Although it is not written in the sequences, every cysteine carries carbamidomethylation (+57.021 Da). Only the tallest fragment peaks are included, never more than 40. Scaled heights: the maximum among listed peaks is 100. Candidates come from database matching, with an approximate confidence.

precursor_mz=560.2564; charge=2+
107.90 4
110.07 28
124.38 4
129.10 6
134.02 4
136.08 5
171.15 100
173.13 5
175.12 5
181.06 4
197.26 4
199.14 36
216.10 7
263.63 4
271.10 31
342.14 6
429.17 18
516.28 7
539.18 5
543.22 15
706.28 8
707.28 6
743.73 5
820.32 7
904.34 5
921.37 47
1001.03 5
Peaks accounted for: 271.10 = y2 +HD, 342.14 = y3 +A, 429.17 = y4 +S, 543.22 = y5 +N, 706.28 = y6 +Y, 820.32 = y7 +N, 921.37 = y8 +T, 199.14 = b2 +VV, 904.34 = y8-NH3, 171.15 = a2, 216.10 = int(TN), 110.07 = Imm-H, 136.08 = Imm-Y
Proposed sequence: VVTNYNSAHD (very high, 99%)
Mods: none
Elemental formula: C47H70N14O18
Monoisotopic mass: 1118.4993 Da
Protein's organism: Homo sapiens
Measured neutral mass: 1118.498 Da
Order not shown by the fragments: H9-D10

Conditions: Organism of origin: Homo sapiens. Sample conditions: method: Q Exactive, LC-MS/MS. Precursors were fragmented using HCD.